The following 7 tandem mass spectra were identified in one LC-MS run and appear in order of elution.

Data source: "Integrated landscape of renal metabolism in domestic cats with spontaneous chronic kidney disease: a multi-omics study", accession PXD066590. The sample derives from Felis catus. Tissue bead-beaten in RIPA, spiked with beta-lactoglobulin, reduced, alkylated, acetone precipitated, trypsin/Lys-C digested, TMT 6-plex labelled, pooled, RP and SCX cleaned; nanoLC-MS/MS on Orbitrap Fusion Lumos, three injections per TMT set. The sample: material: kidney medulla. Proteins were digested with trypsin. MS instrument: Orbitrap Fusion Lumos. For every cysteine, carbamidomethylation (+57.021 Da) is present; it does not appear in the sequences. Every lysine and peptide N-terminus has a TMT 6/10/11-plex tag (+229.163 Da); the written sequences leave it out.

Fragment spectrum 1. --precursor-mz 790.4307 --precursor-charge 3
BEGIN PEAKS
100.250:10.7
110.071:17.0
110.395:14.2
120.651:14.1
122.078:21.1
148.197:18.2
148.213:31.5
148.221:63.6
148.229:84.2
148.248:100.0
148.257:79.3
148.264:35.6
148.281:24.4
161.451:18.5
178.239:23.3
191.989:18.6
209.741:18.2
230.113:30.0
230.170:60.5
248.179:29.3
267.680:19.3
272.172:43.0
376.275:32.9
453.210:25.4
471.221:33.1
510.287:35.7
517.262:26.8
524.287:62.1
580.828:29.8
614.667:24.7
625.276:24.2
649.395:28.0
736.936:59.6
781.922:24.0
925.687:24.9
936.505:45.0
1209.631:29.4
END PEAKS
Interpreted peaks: y1 (376.275), y3 (649.395), y6 (936.505), y9 (1209.631), b5^2 (524.287), b6^2 (580.828), b10^2 (781.922), tag ion (230.170)
Candidates:
  KGNCEISSVEGTLCK	0.90
Molecular formula: C91[13C]12H176N23[15N]3O32S2
Monoisotopic mass: 2368.2699 Da
Matched intensity: 24%

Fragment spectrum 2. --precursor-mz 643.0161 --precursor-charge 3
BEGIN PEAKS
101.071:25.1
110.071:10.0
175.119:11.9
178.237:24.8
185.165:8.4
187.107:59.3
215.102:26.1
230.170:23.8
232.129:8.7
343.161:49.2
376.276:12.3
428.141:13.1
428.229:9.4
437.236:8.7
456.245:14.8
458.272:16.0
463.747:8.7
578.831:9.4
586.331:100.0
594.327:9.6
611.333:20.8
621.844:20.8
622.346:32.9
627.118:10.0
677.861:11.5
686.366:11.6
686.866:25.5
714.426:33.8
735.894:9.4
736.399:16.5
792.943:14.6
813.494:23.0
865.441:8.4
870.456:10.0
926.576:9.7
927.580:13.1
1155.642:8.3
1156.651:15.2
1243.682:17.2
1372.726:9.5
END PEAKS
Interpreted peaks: y1 (175.119), y8 (870.456), y11 (1155.642), b12 (1372.726), Imm-Q (101.071), Imm-H (110.071), tag ion (230.170)
Candidates:
  ASQAGQTALMLAVSHGR	0.90
Molecular formula: C78[13C]4H140N25[15N]O25S
Monoisotopic mass: 1926.0308 Da
Matched intensity: 13%

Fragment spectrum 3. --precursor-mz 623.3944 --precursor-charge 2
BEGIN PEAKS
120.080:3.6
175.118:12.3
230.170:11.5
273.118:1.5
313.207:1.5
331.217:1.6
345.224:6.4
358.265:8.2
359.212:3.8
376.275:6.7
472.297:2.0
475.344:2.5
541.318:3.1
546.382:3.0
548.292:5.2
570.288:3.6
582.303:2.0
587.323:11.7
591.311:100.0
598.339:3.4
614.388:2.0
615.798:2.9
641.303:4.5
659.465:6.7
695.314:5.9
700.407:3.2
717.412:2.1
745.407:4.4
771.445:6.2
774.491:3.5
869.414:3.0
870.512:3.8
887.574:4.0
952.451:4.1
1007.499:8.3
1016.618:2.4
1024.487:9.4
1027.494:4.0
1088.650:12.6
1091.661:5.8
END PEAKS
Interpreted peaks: y1 (376.275), y2 (475.344), y3 (546.382), y4 (659.465), y5 (774.491), y6 (887.574), b1 (359.212), b2 (472.297), b3 (587.323), b4 (700.407), b5 (771.445), b6 (870.512), y1-H2O (358.265), a1 (331.217), precursor-H2O^2 (614.388), tag ion (230.170)
Candidates:
  ELDLAVK	0.99
Molecular formula: C51[13C]8H102N10[15N]2O16
Monoisotopic mass: 1244.7746 Da
Matched intensity: 28%

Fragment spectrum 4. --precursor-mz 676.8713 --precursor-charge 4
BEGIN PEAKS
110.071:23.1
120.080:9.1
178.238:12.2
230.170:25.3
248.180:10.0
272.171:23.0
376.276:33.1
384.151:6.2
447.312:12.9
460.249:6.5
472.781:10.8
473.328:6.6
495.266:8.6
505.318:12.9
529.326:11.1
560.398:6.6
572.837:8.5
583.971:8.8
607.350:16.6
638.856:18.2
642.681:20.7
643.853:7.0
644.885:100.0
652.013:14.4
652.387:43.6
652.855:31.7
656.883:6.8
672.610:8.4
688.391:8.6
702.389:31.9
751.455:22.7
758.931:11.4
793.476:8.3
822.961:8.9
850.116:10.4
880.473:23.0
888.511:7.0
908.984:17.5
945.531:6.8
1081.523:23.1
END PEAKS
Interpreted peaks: y1 (376.276), y2 (505.318), y3 (652.387), y4 (751.455), y5 (888.511), y6 (945.531), b6^2 (472.781), b7^2 (529.326), b8^2 (572.837), b9^2 (652.855), b10^2 (702.389), b11^2 (758.931), b12^2 (822.961), b13^2 (880.473), b14^2 (908.984), b15^3 (652.013), b9-H2O^2 (643.853), precursor-NH3^4 (672.610), Imm-H (110.071), Imm-F (120.080), tag ion (230.170)
Candidates:
  KEGGGGISCVLQDGHVFEK	0.99
Molecular formula: C110[13C]12H197N28[15N]3O35S
Monoisotopic mass: 2703.4623 Da
Matched intensity: 54%

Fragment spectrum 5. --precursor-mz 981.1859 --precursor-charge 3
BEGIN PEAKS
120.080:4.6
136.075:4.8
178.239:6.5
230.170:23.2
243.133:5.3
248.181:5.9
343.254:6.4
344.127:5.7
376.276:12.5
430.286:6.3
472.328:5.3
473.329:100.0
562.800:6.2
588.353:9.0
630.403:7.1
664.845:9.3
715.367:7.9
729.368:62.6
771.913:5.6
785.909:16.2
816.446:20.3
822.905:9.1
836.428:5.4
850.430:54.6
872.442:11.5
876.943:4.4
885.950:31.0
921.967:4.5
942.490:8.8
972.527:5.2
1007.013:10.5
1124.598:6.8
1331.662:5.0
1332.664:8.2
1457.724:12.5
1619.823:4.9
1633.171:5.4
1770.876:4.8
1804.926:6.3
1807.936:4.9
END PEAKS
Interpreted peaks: y1 (376.276), y2 (473.329), y3 (588.353), y5 (816.446), b1 (343.254), b7 (1124.598), b7^2 (562.800), b9^2 (664.845), b10 (1457.724), b10^2 (729.368), b11^2 (785.909), b12^2 (850.430), b13 (1770.876), b13^2 (885.950), b14^2 (942.490), b15^2 (1007.013), b13-H2O^2 (876.943), internal EI (243.133), internal PMD (344.127), Imm-F (120.080), Imm-Y (136.075), tag ion (230.170)
Candidates:
  IREYFGEFGEIEAIELPMDPK	0.99
Molecular formula: C130[13C]8H211N27[15N]2O39S
Monoisotopic mass: 2940.5349 Da
Matched intensity: 78%

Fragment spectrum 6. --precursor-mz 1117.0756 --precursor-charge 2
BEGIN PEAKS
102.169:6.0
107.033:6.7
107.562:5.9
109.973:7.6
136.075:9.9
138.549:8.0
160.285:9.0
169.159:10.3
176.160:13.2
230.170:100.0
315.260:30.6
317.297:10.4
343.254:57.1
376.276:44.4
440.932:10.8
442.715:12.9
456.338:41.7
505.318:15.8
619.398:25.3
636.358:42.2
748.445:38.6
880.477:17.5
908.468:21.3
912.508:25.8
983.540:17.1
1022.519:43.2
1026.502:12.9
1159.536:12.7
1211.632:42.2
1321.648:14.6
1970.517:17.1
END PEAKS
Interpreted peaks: y1 (376.276), y2 (505.318), y3 (636.358), y5 (912.508), y6 (983.540), y8 (1211.632), b1 (343.254), b2 (456.338), b3 (619.398), b4 (748.445), b5 (908.468), b6 (1022.519), b9 (1321.648), a1 (315.260), a5 (880.477), Imm-Y (136.075), tag ion (230.170)
Candidates:
  LLYECNPMAYIMEK	0.99
Molecular formula: C95[13C]8H163N19[15N]2O27S3
Monoisotopic mass: 2232.1399 Da
Matched intensity: 80%

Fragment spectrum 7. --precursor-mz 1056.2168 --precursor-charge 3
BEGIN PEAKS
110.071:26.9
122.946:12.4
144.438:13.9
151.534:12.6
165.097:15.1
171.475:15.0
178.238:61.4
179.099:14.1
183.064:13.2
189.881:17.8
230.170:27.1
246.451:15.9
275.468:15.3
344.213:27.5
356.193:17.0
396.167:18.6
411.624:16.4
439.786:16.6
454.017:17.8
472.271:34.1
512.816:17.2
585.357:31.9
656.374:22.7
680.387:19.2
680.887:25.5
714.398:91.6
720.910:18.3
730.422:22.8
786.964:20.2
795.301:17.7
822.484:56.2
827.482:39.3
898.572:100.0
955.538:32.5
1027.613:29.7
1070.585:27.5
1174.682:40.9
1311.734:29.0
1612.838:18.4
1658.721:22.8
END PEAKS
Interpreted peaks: y8 (898.572), y9 (1027.613), y10 (1174.682), y11 (1311.734), y11^2 (656.374), y13 (1612.838), b1 (344.213), b2 (472.271), b3 (585.357), b4 (714.398), b5 (827.482), b6 (955.538), internal IQN (356.193), Imm-H (110.071), tag ion (230.170)
Candidates:
  NQLEIQNLQEDWDHFEPLLSSLLR	0.90
Molecular formula: C139[13C]4H221N36[15N]O44
Monoisotopic mass: 3165.6298 Da
Matched intensity: 52%